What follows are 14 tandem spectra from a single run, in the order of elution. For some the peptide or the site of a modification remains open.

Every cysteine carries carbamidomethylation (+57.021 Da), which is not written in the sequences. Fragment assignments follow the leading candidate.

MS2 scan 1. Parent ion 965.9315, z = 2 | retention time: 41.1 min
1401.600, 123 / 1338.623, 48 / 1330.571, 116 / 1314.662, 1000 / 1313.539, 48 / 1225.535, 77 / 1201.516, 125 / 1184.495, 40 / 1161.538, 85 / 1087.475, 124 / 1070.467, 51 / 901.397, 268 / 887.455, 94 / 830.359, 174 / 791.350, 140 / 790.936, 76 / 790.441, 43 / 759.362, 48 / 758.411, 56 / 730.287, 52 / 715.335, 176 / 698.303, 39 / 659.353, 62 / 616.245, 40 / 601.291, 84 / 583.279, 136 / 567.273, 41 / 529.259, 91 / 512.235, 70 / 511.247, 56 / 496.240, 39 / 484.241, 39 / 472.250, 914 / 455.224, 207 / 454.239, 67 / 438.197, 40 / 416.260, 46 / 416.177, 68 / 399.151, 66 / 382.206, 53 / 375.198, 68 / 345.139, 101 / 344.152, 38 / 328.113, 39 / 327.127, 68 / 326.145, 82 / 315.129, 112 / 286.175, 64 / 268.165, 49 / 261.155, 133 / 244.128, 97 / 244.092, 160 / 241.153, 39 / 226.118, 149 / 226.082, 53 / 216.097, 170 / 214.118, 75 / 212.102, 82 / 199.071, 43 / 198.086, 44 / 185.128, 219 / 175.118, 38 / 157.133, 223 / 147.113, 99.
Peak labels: 147.113 = y1 +K; 261.155 = y2 +N; 375.198 = y3 +N; 472.250 = y4 +P; 601.291 = y5 +E; 715.335 = y6 +N; 830.359 = y7 +D; 901.397 = y8 +A; 1087.475 = y9 +W; 1201.516 = y10 +N; 1330.571 = y11 +E; 1401.600 = y12 +A; 185.128 = b2 +AL; 286.175 = b3 +T; 529.259 = b5 +NE; 244.128 = y2-17; 454.239 = y4-18; 455.224 = y4-17; 698.303 = y6-17; 1184.495 = y10-17; 1313.539 = y11-17; 268.165 = b3-18; 382.206 = b4-18; 511.247 = b5-18; 512.235 = b5-17; 157.133 = a2; 198.086 = int TN-18; 212.102 = int PN; 216.097 = int TN; 226.082 = int NE-18; 244.092 = int NE; 315.129 = int NEA; 326.145 = int PNN; 327.127 = int TNE-18; 345.139 = int TNE; 416.177 = int TNEA
Possible sequences:
#1 ALTNEAENWADNEPNNK via the M+1 peak	fairly confident, 90%
Explained intensity: 63%; Backbone bonds with an ion: 14 of 16; Species: Homo sapiens

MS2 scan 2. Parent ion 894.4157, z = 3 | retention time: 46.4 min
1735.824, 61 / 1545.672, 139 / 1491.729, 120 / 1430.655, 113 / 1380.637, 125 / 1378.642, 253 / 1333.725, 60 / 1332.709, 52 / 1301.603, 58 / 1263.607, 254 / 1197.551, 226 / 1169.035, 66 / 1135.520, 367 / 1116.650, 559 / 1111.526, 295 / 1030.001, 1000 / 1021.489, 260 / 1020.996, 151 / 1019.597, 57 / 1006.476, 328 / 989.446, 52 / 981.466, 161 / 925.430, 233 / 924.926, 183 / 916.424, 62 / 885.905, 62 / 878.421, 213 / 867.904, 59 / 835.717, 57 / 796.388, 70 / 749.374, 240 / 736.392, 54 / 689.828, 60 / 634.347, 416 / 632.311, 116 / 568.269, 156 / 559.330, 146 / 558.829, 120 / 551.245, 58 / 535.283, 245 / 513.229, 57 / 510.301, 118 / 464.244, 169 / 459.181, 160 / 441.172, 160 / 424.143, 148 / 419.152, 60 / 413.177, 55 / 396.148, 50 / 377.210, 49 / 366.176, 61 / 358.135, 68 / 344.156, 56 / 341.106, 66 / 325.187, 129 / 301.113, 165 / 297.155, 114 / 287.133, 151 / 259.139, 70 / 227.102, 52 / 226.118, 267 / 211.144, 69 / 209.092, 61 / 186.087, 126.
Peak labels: 377.210 = y3 +TTR; 464.244 = y4 +S; 535.283 = y5 +A; 634.347 = y6 +V; 749.374 = y7 +D; 878.421 = y8 +E; 1006.476 = y9 +Q; 1135.520 = y10 +E; 568.269 = y10^2+; 1263.607 = y11 +K; 632.311 = y11^2+; 1378.642 = y12 +D; 689.828 = y12^2+; 1491.729 = y13 +L; 867.904 = y15^2+ +NE; 924.926 = y16^2+ +N; 981.466 = y17^2+ +L; 1030.001 = y18^2+ +P; 1111.526 = y19^2+ +Y; 1169.035 = y20^2+ +D; 1197.551 = y21^2+ +G; 287.133 = b3 +TGQ; 344.156 = b4 +G; 459.181 = b5 +D; 989.446 = y9-17; 916.424 = y16-17^2+; 1020.996 = y18-18^2+; 1021.489 = y18-17^2+; 441.172 = b5-18; 259.139 = a3; 186.087 = int GQ; 211.144 = int PL; 301.113 = int QGD; 325.187 = int PLN; 358.135 = int NNE; 925.430 = y16^2+ 13C
Possible sequences:
#1 TGQGDYPLNNELDKEQEDVASTTR via the M+1 peak	fairly confident, 90%
Explained intensity: 70%; Backbone bonds with an ion: 18 of 23; Species: Homo sapiens

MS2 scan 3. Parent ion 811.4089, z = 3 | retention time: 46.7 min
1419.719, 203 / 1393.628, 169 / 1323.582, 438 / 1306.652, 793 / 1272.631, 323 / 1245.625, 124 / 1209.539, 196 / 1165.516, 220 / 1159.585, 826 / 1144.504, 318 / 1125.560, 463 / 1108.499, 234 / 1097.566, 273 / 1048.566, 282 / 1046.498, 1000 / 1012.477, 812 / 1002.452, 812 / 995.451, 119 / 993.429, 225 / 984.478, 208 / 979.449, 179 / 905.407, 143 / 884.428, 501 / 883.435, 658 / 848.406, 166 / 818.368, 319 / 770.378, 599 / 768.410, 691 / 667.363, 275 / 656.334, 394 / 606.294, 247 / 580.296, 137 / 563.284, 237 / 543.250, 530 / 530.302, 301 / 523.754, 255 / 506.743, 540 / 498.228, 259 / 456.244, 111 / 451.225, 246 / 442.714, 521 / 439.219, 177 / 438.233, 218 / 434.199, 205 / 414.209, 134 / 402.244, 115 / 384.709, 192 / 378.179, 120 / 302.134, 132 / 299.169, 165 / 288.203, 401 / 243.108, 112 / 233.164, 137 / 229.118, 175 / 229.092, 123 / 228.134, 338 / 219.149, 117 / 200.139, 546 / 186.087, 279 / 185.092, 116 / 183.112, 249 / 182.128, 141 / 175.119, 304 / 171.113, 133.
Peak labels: 175.119 = y1 +R; 288.203 = y2 +L; 402.244 = y3 +N; 530.302 = y4 +Q; 667.363 = y5 +H; 768.410 = y6 +T; 384.709 = y6^2+; 883.435 = y7 +D; 1046.498 = y8 +Y; 523.754 = y8^2+; 1159.585 = y9 +L; 580.296 = y9^2+; 1306.652 = y10 +F; 414.209 = b3 +RQE; 543.250 = b4 +E; 656.334 = b5 +L; 770.378 = b6 +N; 884.428 = b7 +N; 442.714 = b7^2+; 1012.477 = b8 +Q; 506.743 = b8^2+; 1125.560 = b9 +L; 563.284 = b9^2+; 1272.631 = b10 +F; 434.199 = b7-17^2+; 995.451 = b8-17; 498.228 = b8-17^2+; 984.478 = a8; 1097.566 = a9; 200.139 = int LN-28; 228.134 = int LN; 229.092 = int NN; 243.108 = int NQ
Possible sequences:
#1 RQEELNNQLFLYDTHQNLR via the M+1 peak	fairly confident, 90%
Explained intensity: 66%; Backbone bonds with an ion: 16 of 18; Species: Homo sapiens

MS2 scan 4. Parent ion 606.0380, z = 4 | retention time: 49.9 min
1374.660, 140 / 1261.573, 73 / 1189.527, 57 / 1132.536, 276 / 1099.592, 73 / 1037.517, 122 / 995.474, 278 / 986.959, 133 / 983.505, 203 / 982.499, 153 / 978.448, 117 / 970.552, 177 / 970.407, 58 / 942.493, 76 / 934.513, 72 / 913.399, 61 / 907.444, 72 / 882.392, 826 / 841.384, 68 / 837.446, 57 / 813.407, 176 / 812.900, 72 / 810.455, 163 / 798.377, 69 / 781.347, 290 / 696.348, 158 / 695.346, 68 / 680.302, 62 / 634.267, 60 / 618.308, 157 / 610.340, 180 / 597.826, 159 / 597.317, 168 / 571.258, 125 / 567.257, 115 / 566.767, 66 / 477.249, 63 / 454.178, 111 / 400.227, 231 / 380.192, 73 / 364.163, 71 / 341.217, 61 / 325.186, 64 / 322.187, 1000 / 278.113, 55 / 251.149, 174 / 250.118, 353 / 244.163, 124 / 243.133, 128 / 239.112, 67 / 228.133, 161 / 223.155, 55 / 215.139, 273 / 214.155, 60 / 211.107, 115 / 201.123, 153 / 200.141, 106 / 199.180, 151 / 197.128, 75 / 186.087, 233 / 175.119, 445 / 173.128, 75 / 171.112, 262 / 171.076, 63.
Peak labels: 175.119 = y1 +R; 322.187 = y2 +F; 680.302 = y5 +NED; 781.347 = y6 +T; 882.392 = y7 +T; 995.474 = y8 +I; 1132.536 = y9 +H; 566.767 = y9^2+; 1261.573 = y10 +E; 1374.660 = y11 +L; 812.900 = y13^2+ +HL; 986.959 = y16^2+ +CST; 171.112 = b2 +VA; 978.448 = y8-17; 186.087 = int AN; 197.128 = int IT-18; 215.139 = int IT; 223.155 = int HL-28; 239.112 = int TH; 243.133 = int LE; 250.118 = int NY-28; 251.149 = int HL; 278.113 = int NY; 380.192 = int LEH; 813.407 = y13^2+ 13C
Possible sequences:
#1 VANYCSTHLLEHITTNEDFR via the M+1 peak	fairly confident, 90%
Explained intensity: 57%; Backbone bonds with an ion: 12 of 19; Species: Homo sapiens

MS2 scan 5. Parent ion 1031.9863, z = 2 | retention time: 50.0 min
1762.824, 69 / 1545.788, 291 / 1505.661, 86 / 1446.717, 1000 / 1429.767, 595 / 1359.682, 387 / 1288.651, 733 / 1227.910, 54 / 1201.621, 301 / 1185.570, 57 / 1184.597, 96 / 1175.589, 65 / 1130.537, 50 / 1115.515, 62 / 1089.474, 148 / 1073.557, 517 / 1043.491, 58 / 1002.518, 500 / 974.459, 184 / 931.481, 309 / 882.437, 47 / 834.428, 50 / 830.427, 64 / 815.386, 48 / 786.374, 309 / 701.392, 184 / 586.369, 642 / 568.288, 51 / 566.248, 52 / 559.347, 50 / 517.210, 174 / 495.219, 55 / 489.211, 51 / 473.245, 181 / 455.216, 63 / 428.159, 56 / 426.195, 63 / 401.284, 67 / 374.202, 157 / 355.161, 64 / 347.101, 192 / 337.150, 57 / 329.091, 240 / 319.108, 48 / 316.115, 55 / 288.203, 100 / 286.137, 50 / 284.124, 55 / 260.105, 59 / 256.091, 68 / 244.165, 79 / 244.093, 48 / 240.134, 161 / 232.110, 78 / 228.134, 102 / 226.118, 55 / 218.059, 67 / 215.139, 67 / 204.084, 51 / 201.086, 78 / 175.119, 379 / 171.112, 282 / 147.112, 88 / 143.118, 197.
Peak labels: 175.119 = y1 +R; 288.203 = y2 +L; 401.284 = y3 +L; 586.369 = y5 +GQ; 701.392 = y6 +D; 830.427 = y7 +E; 931.481 = y8 +T; 1002.518 = y9 +A; 1073.557 = y10 +A; 1201.621 = y11 +Q; 1288.651 = y12 +S; 1359.682 = y13 +A; 1446.717 = y14 +S; 1545.788 = y15 +V; 1762.824 = y17 +GC; 171.112 = b2 +AV; 517.210 = b5 +EGC; 1184.597 = y11-17; 143.118 = a2; 489.211 = a5; 218.059 = int GC; 232.110 = int CV-28; 260.105 = int CV; 286.137 = int VEG; 329.091 = int EGC-18; 347.101 = int EGC
Possible sequences:
#1 AVEGCVSASQAATEDGQLLR via the M+1 peak	fairly confident, 90%
Explained intensity: 66%; Backbone bonds with an ion: 16 of 19; Species: Homo sapiens

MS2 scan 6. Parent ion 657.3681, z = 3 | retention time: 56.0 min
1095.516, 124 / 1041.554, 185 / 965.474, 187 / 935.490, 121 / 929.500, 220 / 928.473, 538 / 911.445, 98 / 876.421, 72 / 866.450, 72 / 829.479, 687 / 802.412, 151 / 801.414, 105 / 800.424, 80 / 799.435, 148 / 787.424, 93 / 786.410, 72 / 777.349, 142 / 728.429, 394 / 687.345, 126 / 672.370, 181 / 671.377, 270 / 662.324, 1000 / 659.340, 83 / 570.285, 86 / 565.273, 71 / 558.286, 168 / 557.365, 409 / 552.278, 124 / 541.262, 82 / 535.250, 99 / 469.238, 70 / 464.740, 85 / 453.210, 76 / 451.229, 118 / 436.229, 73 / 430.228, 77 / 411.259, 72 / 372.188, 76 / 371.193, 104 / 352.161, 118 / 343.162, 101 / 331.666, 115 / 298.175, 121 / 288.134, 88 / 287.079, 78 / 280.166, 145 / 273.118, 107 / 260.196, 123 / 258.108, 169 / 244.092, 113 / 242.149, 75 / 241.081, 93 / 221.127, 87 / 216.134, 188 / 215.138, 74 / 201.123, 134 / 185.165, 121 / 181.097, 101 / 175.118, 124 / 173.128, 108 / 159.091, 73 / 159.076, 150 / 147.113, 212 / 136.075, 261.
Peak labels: 147.113 = y1 +K; 260.196 = y2 +I; 557.365 = y5 +PTV; 728.429 = y7 +GN; 829.479 = y8 +T; 216.134 = b2 +SK; 430.228 = b4 +VD; 558.286 = b5 +Q; 671.377 = b6 +I; 799.435 = b7 +Q; 928.473 = b8 +E; 464.740 = b8^2+; 1041.554 = b9 +I; 298.175 = b3-17; 541.262 = b5-17; 911.445 = b8-17; 273.118 = int TGN; 343.162 = int VDQ; 371.193 = int IQE; 372.188 = int VTGN; 411.259 = int PTVI
Possible sequences:
#1 SKVDQIQEIVTGNPTVIK via the M+1 peak	fairly confident, 90%
Explained intensity: 42%; Backbone bonds with an ion: 12 of 17; Species: Homo sapiens

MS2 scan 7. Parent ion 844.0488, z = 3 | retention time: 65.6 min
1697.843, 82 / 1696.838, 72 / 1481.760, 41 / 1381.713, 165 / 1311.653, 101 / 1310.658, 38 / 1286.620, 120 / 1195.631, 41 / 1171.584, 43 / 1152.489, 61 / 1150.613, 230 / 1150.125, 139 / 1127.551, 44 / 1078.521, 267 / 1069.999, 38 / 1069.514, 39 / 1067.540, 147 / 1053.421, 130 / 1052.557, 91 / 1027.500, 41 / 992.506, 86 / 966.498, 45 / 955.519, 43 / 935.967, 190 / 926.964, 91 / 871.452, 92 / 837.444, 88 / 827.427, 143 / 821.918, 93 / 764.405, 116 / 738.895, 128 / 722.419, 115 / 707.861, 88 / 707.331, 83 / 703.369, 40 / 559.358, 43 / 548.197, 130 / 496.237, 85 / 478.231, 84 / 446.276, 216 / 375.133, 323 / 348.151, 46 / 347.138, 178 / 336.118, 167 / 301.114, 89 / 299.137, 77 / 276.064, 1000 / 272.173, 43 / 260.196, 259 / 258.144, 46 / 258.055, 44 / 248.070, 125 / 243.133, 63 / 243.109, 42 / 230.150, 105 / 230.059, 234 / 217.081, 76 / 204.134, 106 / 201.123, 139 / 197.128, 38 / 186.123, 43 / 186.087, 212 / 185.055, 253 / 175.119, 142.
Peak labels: 260.196 = y2 +LK; 446.276 = y3 +W; 559.358 = y4 +L; 722.419 = y5 +Y; 837.444 = y6 +D; 966.498 = y7 +E; 1067.540 = y8 +T; 1195.631 = y9 +K; 1310.658 = y10 +D; 1696.838 = y14; 1127.551 = y19^2+; 276.064 = b2 +CD; 375.133 = b3 +V; 258.055 = b2-18; 248.070 = a2; 347.138 = a3; 1311.653 = y10 13C; 1697.843 = y14 13C
Possible sequences:
#1 CDVTDNQSEVADKTEDYLWLK via the M+1 peak	leaning, 75%
#2 CDVTDN[Deamidated]QSEVADKTEDYLWLK	doubtful, 5%
#3 CDVTDNQ[Deamidated]SEVADKTEDYLWLK	doubtful, 5%
Species: Homo sapiens

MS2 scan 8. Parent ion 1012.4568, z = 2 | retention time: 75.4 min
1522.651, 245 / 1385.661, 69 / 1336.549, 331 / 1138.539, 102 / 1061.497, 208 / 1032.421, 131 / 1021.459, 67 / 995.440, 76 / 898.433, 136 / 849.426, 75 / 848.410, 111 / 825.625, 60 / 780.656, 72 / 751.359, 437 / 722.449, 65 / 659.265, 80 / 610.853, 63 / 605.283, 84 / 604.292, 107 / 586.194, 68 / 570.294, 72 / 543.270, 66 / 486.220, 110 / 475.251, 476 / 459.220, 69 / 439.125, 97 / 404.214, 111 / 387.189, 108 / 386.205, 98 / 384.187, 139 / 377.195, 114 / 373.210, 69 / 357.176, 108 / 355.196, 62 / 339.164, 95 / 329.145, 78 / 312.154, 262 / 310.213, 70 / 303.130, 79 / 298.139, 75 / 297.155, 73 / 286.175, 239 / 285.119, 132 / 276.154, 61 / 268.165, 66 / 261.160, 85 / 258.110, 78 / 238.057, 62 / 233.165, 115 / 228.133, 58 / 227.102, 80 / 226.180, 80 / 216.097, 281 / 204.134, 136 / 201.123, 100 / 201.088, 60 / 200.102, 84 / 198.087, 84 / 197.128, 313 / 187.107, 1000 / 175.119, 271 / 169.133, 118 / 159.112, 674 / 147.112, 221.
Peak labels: 147.112 = y1 +K; 276.154 = y2 +E; 404.214 = y3 +Q; 475.251 = y4 +A; 604.292 = y5 +E; 751.359 = y6 +F; 898.433 = y7 +F; 1061.497 = y8 +Y; 1336.549 = y10 +CD; 1522.651 = y12 +SV; 187.107 = b2 +SV; 286.175 = b3 +V; 373.210 = b4 +S; 386.205 = y3-18; 387.189 = y3-17; 268.165 = b3-18; 355.196 = b4-18; 570.294 = b6-18; 159.112 = a2; 198.087 = int SQ-18; 200.102 = int AQ; 201.088 = int EA; 216.097 = int SQ; 258.110 = int QE; 285.119 = int SQS-18; 303.130 = int SQS; 329.145 = int EAQ; 439.125 = int CDY; 586.194 = int CDYF
Possible sequences:
#1 SVVSQSVCDYFFEAQEK via the M+1 peak	fairly confident, 90%
Explained intensity: 61%; Backbone bonds with an ion: 13 of 16; Species: Homo sapiens

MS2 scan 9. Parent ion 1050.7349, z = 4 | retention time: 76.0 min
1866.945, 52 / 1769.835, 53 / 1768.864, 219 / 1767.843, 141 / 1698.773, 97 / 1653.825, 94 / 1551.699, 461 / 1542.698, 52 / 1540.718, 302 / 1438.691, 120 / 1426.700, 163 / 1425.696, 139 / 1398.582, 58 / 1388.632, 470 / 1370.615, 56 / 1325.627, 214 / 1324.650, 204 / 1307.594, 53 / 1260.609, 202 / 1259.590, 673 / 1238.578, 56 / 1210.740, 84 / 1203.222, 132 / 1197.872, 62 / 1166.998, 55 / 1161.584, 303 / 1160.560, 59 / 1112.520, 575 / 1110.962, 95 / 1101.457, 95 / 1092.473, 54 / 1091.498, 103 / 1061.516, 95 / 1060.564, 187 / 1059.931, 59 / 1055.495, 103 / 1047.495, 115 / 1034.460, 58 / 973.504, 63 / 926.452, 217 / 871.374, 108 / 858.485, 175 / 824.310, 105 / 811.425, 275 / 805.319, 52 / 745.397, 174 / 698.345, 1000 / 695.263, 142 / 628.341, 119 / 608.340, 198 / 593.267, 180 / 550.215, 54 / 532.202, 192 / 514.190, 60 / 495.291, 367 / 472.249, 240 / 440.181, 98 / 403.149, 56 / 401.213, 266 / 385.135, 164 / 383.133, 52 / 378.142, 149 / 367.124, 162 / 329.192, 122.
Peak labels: 401.213 = y3 +PER; 472.249 = y4 +A; 698.345 = y6 +PE; 811.425 = y7 +I; 926.452 = y8 +D; 1055.495 = y9 +E; 1112.520 = y10 +G; 1259.590 = y11 +F; 1388.632 = y12 +E; 1551.699 = y13 +Y; 1698.773 = y14 +F; 1370.615 = y12-18; 440.181 = int FYE
Possible sequences:
#1 [Acetyl]-MNYSDAIVWLKEHDVKKEDGTFYEFGEDIPEAPER	fairly confident, 90%
Precursor mass error: -8.7 ppm; Explained intensity: 42%; Backbone bonds with an ion: 11 of 34; Species: Homo sapiens

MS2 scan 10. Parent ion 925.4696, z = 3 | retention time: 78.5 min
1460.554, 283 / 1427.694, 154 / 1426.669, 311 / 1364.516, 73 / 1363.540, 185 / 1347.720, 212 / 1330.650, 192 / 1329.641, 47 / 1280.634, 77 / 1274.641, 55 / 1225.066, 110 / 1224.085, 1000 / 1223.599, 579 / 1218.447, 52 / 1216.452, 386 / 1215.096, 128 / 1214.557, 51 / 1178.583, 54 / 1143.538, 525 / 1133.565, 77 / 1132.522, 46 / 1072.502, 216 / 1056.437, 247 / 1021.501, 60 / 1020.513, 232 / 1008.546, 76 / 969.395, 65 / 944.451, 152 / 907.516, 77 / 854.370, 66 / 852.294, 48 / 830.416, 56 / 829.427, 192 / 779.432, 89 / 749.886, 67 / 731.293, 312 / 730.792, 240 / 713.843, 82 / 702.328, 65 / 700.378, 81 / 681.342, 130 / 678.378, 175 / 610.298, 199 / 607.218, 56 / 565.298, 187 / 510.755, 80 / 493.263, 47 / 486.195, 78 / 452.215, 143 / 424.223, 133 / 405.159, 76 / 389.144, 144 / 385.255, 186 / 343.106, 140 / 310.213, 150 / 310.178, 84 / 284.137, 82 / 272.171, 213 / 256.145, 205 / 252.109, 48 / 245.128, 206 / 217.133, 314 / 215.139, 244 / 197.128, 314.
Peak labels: 272.171 = y2 +PR; 385.255 = y3 +I; 700.378 = y5 +WE; 829.427 = y6 +E; 944.451 = y7 +D; 1072.502 = y8 +Q; 1143.538 = y9 +A; 1329.641 = y10 +W; 1426.669 = y11 +P; 713.843 = y11^2+; 1223.599 = y20^2+; 1330.650 = y22^2+ +TL; 215.139 = b2 +LT; 1347.720 = b12; 1215.096 = y20-17^2+; 197.128 = b2-18; 310.213 = b3-18
Possible sequences:
#1 LTLPCVRPAPQNPWAQDEWEIPR via the M+1 peak	fairly confident, 90%
Explained intensity: 36%; Backbone bonds with an ion: 12 of 22; Species: Homo sapiens
Likely co-fragmented peptide: SDWPFCSDEDWNYK/2 at m/z 924.86, with 310.178 = y2; 389.144 = b3; 486.195 = b4; 610.298 = y4; 854.370 = y6; 969.395 = y7; 1216.452 = y9

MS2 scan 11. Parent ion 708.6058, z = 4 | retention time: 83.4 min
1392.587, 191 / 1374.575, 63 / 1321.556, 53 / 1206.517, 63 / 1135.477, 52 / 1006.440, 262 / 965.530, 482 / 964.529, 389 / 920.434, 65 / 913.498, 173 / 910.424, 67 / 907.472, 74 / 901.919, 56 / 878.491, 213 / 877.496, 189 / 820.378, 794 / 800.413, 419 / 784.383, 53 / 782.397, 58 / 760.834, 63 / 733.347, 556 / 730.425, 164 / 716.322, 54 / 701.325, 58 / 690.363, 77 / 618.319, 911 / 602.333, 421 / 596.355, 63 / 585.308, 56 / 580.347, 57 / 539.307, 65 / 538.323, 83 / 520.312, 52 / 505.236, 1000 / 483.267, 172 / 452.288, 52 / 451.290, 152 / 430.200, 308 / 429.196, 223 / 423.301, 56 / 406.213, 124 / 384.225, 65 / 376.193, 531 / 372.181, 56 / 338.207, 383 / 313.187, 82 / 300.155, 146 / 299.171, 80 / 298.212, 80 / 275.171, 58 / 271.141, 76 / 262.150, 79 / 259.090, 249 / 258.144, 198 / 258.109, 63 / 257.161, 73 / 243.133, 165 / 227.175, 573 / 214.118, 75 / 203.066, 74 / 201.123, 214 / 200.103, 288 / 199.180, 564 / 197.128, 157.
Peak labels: 262.150 = y2 +SR; 376.193 = y3 +N; 505.236 = y4 +E; 618.319 = y5 +L; 733.347 = y6 +D; 820.378 = y7 +S; 1006.440 = y9 +GE; 1135.477 = y10 +E; 1206.517 = y11 +A; 1321.556 = y12 +D; 1392.587 = y13 +A; 227.175 = b2 +IL; 298.212 = b3 +A; 800.413 = b8; 913.498 = b9 +L; 716.322 = y6-17; 1374.575 = y13-18; 580.347 = b6-18; 782.397 = b8-18; 199.180 = a2; 200.103 = int AQ; 203.066 = int SD; 214.118 = int VN; 243.133 = int LE; 258.109 = int ADA; 271.141 = int AQA; 299.171 = int NAI; 313.187 = int LAQ; 384.225 = int LAQA
Possible sequences:
#1 ILAQATSDLVNAIKADAEGESDLENSR via the M+1 peak	fairly confident, 85%
Explained intensity: 59%; Backbone bonds with an ion: 15 of 26; Species: Homo sapiens

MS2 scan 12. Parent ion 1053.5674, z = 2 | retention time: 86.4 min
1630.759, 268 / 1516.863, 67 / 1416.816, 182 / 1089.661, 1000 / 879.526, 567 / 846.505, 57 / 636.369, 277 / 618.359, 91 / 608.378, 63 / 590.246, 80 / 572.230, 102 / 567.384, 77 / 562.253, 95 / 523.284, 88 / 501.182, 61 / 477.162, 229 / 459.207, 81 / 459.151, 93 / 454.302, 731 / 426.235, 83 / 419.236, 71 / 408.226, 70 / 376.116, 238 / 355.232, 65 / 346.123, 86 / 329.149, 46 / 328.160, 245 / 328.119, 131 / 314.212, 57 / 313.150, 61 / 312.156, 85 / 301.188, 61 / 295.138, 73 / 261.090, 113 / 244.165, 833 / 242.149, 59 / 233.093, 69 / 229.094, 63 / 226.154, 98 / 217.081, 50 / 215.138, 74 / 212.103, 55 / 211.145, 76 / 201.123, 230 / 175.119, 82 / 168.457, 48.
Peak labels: 244.165 = y2 +PK; 454.302 = y4 +PL; 567.384 = y5 +L; 879.526 = y8 +PNT; 1089.661 = y10 +PL; 1416.816 = y13 +NNV; 261.090 = b2 +ME; 376.116 = b3 +D; 477.162 = b4 +T; 590.246 = b5 +L; 226.154 = y2-18; 459.151 = b4-18; 233.093 = a2; 562.253 = a5; 211.145 = int PL; 212.103 = int PN; 215.138 = int TL; 217.081 = int DT; 229.094 = int NN; 295.138 = int PNT-18; 313.150 = int PNT; 328.160 = int VNN; 346.123 = int EDT; 426.235 = int LPNT; 459.207 = int EDTL; 523.284 = int PLPNT; 636.369 = int PLPNTL
Possible sequences:
#1 MEDTLVNNVPLPNTLPLPK via the M+1 peak	fairly confident, 90%
Explained intensity: 77%; Backbone bonds with an ion: 10 of 18; Species: Homo sapiens

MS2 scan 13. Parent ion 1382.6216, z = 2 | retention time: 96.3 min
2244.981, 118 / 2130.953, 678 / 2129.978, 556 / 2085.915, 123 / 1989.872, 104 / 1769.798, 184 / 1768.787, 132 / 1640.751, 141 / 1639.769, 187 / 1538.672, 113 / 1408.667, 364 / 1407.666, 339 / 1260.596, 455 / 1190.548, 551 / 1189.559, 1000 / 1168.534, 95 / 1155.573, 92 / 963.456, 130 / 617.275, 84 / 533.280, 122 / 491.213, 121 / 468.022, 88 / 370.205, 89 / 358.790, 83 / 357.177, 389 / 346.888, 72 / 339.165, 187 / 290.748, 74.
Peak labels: 533.280 = y4; 963.456 = y8; 1189.559 = y10 +PE; 1260.596 = y11 +A; 1407.666 = y12 +F; 1639.769 = y14 +TM; 1768.787 = y15 +E; 2129.978 = y18 +PTY; 357.177 = b3 +EVQ; 339.165 = b3-18; 491.213 = int PTYE; 1408.667 = y12 13C; 1769.798 = y15 13C
Possible sequences:
#1 EVQYNPTYETMFAPEFGPENPFR via the M+1 peak	fairly confident, 85%
Explained intensity: 62%; Backbone bonds with an ion: 9 of 22; Species: Homo sapiens

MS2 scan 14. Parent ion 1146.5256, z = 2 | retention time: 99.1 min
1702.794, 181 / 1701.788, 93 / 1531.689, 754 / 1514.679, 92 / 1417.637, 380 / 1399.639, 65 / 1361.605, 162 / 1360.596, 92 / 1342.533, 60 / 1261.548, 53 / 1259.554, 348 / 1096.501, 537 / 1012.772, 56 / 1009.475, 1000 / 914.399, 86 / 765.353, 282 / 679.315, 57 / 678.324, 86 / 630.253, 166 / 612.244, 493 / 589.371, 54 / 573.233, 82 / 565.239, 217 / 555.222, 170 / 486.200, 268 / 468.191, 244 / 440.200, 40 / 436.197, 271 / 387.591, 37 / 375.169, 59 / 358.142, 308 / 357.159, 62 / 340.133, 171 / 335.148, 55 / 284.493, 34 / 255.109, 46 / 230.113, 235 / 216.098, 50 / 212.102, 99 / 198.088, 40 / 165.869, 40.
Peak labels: 335.148 = y2 +CR; 436.197 = y3 +T; 565.239 = y4 +E; 678.324 = y5 +L; 765.353 = y6 +S; 1009.475 = y8 +PF; 1096.501 = y9 +S; 1417.637 = y12 +GTY; 1531.689 = y13 +N; 1701.788 = y15 +GI; 375.169 = b3 +CLT; 1399.639 = y12-18; 357.159 = b3-18; 486.200 = b4-17; 573.233 = b5-17; 630.253 = b6-17; 914.399 = b9-17; 1361.605 = b13-18; 198.088 = int QS-18; 212.102 = int TQ-18; 216.098 = int QS; 230.113 = int TQ; 1702.794 = y15 13C
Possible sequences:
#1 CLTQSGINGTYSPFSLETCR via the M+1 peak	fairly confident, 90%
Explained intensity: 69%; Backbone bonds with an ion: 11 of 19; Species: Homo sapiens

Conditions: Sampled organism(s): Homo sapiens. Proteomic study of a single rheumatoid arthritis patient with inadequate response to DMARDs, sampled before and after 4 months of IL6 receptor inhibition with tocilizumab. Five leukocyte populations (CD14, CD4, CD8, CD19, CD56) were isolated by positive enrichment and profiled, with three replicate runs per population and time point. Sample details: clinical group: rheumatoid arthritis; material: CD8+ T cells; treatment: tocilizumab; time: 4 months; method: LC-MS/MS Q Exactive. Digestion enzyme: trypsin. Tandem mass spectra were obtained by HCD.